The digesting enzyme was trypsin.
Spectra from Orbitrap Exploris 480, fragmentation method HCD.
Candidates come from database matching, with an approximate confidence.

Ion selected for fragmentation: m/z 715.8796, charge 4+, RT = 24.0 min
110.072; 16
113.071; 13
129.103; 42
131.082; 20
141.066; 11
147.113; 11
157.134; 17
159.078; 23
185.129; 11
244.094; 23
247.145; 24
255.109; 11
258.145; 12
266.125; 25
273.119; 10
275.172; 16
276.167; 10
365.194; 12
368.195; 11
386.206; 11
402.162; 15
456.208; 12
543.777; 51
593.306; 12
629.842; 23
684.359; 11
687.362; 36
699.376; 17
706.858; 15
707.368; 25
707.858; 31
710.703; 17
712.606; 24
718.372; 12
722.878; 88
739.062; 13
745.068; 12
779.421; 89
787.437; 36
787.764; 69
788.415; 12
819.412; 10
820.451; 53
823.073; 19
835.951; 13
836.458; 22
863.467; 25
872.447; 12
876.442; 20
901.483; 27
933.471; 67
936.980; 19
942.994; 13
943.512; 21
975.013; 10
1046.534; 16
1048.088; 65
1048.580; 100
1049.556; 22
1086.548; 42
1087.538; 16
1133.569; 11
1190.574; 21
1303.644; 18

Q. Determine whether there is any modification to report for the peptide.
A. No, there is none to report.

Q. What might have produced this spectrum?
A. GTNEVAGHPIDVIIADSETRPDVAKQK, probability 0.99

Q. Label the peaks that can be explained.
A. imm(H) at 110.072 | y1-H2O at 129.103 | a2 at 131.082 | b2-H2O at 141.066 | y1 at 147.113 | IA-CO internal at 157.134 | b2 at 159.078 | IA internal at 185.129 | NE internal at 244.094 | b3-H2O at 255.109 | y2-NH3 at 258.145 | AGH internal at 266.125 | b3 at 273.119 | y2 at 275.172 | VAGH internal at 365.194 | b4 at 402.162 | y11 2+ at 629.842 | y12 2+ at 687.362 | y13 2+ at 722.878 | y14 2+ at 779.421 | y22 3+ at 787.437 | y23 3+ at 820.451 | y15 2+ at 835.951 | y15 2+ isotope at 836.458 | y24 3+ at 863.467 | y25 3+ at 901.483 | y17 2+ at 942.994 | y19 2+ at 1048.088 | y19 2+ isotope at 1048.580 | b12 at 1190.574 | b13 at 1303.644

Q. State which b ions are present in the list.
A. b2, b3, b4, b12 and b13.